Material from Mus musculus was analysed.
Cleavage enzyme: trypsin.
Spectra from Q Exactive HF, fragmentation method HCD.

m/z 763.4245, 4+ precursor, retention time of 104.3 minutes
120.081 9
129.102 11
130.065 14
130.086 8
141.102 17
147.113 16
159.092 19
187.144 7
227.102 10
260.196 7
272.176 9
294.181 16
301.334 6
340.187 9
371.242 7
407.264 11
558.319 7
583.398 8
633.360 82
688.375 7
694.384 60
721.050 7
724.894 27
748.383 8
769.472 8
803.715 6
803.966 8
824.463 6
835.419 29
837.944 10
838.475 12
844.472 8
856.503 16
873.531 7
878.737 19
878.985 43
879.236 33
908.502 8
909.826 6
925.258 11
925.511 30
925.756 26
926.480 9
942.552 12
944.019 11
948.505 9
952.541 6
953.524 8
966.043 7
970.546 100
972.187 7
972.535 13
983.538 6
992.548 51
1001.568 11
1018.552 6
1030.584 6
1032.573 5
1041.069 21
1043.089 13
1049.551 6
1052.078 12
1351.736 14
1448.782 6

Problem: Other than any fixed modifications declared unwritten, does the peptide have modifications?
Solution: None.

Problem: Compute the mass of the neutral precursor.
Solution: Neutral mass: 3049.669 Da; formula: (m/z − 1.00728) × 4.

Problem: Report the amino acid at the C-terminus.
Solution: Lysine, symbol K.

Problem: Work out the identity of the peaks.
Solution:
Imm-F 120.081
y1-H2O+ 129.102
y1-NH3+ 130.086
y1+ 147.113
Imm-W 159.092
internal-PE 227.102
y2+ 294.181
internal-PEL 340.187
internal-RIT 371.242
y3+ 407.264
b5+ 583.398
y5+ 633.360
y20+++ 694.384
y6+ 748.383
b6+ 769.472
b15++ 824.463
y7+ 835.419
y16++ 844.472
b7+ 856.503
y17++ 908.502
a8+ 942.552
y18++ 944.019
y8+ 948.505
b8-H2O+ 952.541
b8-NH3+ 953.524
b18++ 966.043
b8+ 970.546
y19-H2O++ 983.538
y19++ 992.548
b19++ 1001.568
y20++ 1041.069
b20-H2O++ 1043.089
y9+ 1049.551

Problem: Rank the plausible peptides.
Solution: IVRITWSNPPAQGARIVAATLSDPELFK (0.99)

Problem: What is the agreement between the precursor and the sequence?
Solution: From the calculated m/z, 763.4251, an error of -0.8 ppm follows.

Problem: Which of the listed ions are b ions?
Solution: b5, b6, b7, b8, b15, b18 and b19.

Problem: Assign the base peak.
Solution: Ion: b8+. m/z: 970.546. Corresponds to the first 8 residues (IVRITWSN), charge 1+.

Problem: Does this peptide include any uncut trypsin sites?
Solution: 2 found, after R3 and R15.